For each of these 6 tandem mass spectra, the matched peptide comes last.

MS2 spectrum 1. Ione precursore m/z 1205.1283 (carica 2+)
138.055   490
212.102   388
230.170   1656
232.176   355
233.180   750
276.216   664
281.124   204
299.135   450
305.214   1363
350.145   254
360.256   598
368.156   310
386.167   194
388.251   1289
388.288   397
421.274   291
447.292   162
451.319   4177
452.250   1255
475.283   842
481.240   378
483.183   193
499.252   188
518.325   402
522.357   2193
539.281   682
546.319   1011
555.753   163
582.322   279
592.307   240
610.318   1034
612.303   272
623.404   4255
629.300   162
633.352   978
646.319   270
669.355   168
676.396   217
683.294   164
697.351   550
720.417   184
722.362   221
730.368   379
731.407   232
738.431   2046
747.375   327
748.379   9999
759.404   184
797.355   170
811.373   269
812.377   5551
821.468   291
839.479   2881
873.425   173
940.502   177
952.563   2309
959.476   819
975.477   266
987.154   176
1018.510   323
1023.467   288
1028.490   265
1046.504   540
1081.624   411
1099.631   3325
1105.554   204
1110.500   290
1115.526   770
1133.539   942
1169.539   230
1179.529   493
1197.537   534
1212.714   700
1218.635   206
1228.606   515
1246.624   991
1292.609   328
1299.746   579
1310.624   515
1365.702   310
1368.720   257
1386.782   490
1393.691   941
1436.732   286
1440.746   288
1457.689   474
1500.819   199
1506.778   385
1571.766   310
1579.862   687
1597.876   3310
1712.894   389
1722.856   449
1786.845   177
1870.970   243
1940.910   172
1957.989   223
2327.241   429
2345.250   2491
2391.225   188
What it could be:
#1 (tmtpro)-M(ox)SASDPNSSIFLTDTAK(tmtpro), probability 99%
Backbone bonds with an ion: 16 of 16
Marked peaks: 212.102 is PN internal | 281.124 is PNS-H2O internal | 299.135 is PNS internal | 305.214 is cleaved tag | 386.167 is PNSS internal | 451.319 is y1 | 452.250 is b1 | 475.283 is b2-CH4SO | 499.252 is PNSSI internal | 522.357 is y2 | 539.281 is b2 | 546.319 is b3-CH4SO | 582.322 is a3 | 592.307 is b3-H2O | 610.318 is b3 | 623.404 is y3 | 633.352 is b4-CH4SO | 646.319 is PNSSIF internal | 669.355 is a4 | 697.351 is b4 | 720.417 is y4-H2O | 738.431 is y4 | 748.379 is b5-CH4SO | 812.377 is b5 | 821.468 is y5-H2O | 839.479 is y5 | 952.563 is y6 | 959.476 is b7-CH4SO | 1023.467 is b7 | 1046.504 is b8-CH4SO | 1081.624 is y7-H2O | 1099.631 is y7 | 1110.500 is b8 | 1133.539 is b9-CH4SO | 1169.539 is a9 | 1179.529 is b9-H2O | 1197.537 is b9 | 1212.714 is y8 | 1246.624 is b10-CH4SO | 1292.609 is b10-H2O | 1299.746 is y9 | 1310.624 is b10 | 1386.782 is y10 | 1393.691 is b11-CH4SO | 1457.689 is b11 | 1500.819 is y11 | 1506.778 is b12-CH4SO | 1579.862 is y12-H2O | 1597.876 is y12 | 1712.894 is y13 | 1722.856 is b14-CH4SO | 1786.845 is b14 | 1870.970 is y15 | 1940.910 is b16-H2O | 1957.989 is y16

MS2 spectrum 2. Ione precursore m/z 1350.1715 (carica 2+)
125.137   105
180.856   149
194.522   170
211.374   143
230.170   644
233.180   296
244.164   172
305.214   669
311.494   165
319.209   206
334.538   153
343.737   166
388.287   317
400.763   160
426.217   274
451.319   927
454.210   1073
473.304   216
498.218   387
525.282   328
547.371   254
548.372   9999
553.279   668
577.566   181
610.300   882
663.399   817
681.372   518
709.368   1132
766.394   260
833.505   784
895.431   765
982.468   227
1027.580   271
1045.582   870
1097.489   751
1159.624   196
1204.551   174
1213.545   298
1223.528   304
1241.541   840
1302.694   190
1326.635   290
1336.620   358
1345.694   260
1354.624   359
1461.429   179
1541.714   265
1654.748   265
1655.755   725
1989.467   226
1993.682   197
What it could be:
#1 [+304.2071]-C[+45.9877]VGVGESDGSIWNPDGIDPK[+304.2071], probability 90%
Marked peaks: 305.214 is cleaved tag | 426.217 is a1 | 451.319 is y1 | 454.210 is b1 | 498.218 is PDGID internal | 525.282 is a2 | 548.372 is y2 | 553.279 is b2 | 610.300 is b3 | 663.399 is y3 | 681.372 is a4 | 709.368 is b4 | 766.394 is b5 | 833.505 is y5 | 895.431 is b6 | 982.468 is b7 | 1027.580 is y7-H2O | 1045.582 is y7 | 1097.489 is b8 | 1159.624 is y8 | 1213.545 is a10 | 1223.528 is b10-H2O | 1241.541 is b10 | 1326.635 is a11 | 1336.620 is b11-H2O | 1345.694 is y9 | 1354.624 is b11 | 1654.748 is b13

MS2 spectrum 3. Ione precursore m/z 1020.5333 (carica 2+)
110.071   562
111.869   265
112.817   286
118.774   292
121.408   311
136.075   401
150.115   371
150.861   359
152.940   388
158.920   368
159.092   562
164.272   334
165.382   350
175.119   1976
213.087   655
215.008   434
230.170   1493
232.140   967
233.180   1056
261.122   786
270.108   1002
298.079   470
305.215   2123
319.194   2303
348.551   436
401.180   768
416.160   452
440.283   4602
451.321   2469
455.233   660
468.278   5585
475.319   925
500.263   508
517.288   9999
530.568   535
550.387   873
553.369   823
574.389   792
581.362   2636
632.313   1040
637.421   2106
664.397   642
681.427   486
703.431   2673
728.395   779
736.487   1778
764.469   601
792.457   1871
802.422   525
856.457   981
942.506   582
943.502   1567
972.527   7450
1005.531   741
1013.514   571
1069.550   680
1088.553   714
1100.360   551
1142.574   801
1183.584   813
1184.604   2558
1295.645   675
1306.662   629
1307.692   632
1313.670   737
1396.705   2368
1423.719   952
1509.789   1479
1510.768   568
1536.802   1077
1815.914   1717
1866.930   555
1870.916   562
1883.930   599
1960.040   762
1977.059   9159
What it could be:
#1 (tmtpro)-YLM(ox)QPDGLAVDWVGR, probability 99%
Backbone bonds with an ion: 10 of 14
Marked peaks: 136.075 is imm Y | 159.092 is imm W | 175.119 is y1 | 213.087 is PD internal | 232.140 is y2 | 270.108 is PDG internal | 305.215 is cleaved tag | 401.180 is VDW internal | 440.283 is a1 | 468.278 is b1 | 500.263 is y4-NH3 | 517.288 is y4 | 553.369 is a2 | 581.362 is b2 | 632.313 is y5 | 664.397 is b3-CH4SO | 728.395 is b3 | 792.457 is b4-CH4SO | 802.422 is y7 | 856.457 is b4 | 972.527 is y9 | 1069.550 is y10-H2O | 1184.604 is y11 | 1295.645 is y12-NH3

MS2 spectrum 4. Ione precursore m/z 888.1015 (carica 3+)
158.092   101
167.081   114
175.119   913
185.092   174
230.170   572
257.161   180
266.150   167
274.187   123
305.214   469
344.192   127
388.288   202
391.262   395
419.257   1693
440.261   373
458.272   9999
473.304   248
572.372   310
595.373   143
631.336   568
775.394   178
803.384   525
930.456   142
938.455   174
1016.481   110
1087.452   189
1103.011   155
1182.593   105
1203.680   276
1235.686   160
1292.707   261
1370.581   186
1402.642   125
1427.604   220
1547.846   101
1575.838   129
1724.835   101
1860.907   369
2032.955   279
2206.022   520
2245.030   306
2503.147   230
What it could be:
#1 [+304.2071]-NPDGDK[+304.2071]GPWC[+45.9877]YTTDPSVR, probability 90%
Marked peaks: 158.092 is y1-NH3 | 167.081 is PS-H2O internal | 175.119 is y1 | 185.092 is PS internal | 257.161 is y2-NH3 | 274.187 is y2 | 305.214 is cleaved tag | 344.192 is y3-NH3 | 391.262 is a1 | 419.257 is b1 | 440.261 is y4-H2O | 458.272 is y4 | 631.336 is b3 | 775.394 is y7 | 803.384 is b5 | 930.456 is y13++ | 938.455 is y8 | 1016.481 is y15++ | 1087.452 is y9 | 1103.011 is b14++ | 1235.686 is b6 | 1292.707 is b7 | 1370.581 is y11 | 1427.604 is y12 | 1547.846 is a9 | 1575.838 is b9 | 1724.835 is b10

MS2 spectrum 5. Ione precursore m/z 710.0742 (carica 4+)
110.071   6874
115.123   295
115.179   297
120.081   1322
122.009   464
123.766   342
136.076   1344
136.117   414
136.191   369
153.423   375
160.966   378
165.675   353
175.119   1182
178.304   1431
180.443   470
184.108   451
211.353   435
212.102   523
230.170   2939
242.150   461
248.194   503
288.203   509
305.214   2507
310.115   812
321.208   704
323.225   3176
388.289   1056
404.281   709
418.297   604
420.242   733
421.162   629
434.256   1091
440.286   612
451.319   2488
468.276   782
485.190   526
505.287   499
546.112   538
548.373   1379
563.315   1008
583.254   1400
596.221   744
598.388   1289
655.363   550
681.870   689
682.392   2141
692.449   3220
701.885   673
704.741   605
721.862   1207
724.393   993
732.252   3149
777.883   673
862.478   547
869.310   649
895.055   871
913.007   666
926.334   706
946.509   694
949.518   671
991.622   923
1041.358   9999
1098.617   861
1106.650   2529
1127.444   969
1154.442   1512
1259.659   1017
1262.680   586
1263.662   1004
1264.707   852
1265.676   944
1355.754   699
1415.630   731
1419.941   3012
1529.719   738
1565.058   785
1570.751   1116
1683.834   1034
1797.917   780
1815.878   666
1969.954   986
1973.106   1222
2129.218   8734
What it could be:
#1 [+304.2071]-EC[+45.9877]C[+45.9877]HGDLLEC[+45.9877]ADDRAELAK[+304.2071], probability 90%
Marked peaks: 110.071 is imm H | 305.214 is cleaved tag | 310.115 is HGD internal | 434.256 is b1 | 451.319 is y1 | 583.254 is b2 | 732.252 is b3 | 869.310 is b4 | 926.334 is b5 | 991.622 is y6 | 1041.358 is b6 | 1106.650 is y7 | 1154.442 is b7 | 1570.751 is y11 | 1683.834 is y12

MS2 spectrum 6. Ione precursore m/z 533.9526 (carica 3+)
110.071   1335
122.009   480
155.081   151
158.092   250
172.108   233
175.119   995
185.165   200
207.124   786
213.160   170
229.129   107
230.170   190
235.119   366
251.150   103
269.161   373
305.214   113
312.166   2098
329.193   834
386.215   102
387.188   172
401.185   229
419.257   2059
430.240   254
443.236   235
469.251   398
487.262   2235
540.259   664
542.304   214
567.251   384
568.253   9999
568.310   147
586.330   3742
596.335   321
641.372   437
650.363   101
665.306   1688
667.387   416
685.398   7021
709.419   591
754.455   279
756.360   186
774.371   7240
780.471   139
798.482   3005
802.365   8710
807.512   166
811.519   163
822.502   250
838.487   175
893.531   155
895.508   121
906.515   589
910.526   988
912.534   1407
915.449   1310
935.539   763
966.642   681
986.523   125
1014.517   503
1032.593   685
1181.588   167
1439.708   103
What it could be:
#1 [+304.2071]-NC[+45.9877]PHIVVGTPGR, probability 90%
Marked peaks: 110.071 is imm H | 155.081 is PG internal | 158.092 is y1-NH3 | 175.119 is y1 | 185.165 is IV-CO internal | 207.124 is PH-CO internal | 213.160 is IV internal | 235.119 is PH internal | 251.150 is HI internal | 305.214 is cleaved tag | 312.166 is y3-NH3 | 329.193 is y3 | 419.257 is b1 | 430.240 is y4 | 469.251 is y5-H2O | 487.262 is y5 | 540.259 is a2 | 568.253 is b2 | 586.330 is y6 | 665.306 is b3 | 667.387 is y7-H2O | 685.398 is y7 | 774.371 is a4 | 780.471 is y8-H2O | 798.482 is y8 | 802.365 is b4 | 915.449 is b5 | 935.539 is y9 | 986.523 is a6 | 1014.517 is b6 | 1032.593 is y10 | 1181.588 is y11

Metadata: The sample was taken from Mus musculus. Proteomic atlas of aging across eight mouse tissues (aorta, brain, heart, kidney, liver, lung, gastrocnemius muscle, abdominal skin) from male mice aged 6, 15, 24 and 30 months, with 4 biological replicates per age. Whole-tissue lysates and, for five tissues, a low-soluble protein-enriched fraction were analysed with TMT16plex labelling, so each multiplexed run combines all ages. The peptides result from digestion with trypsin. Which instrument? Orbitrap Fusion Lumos.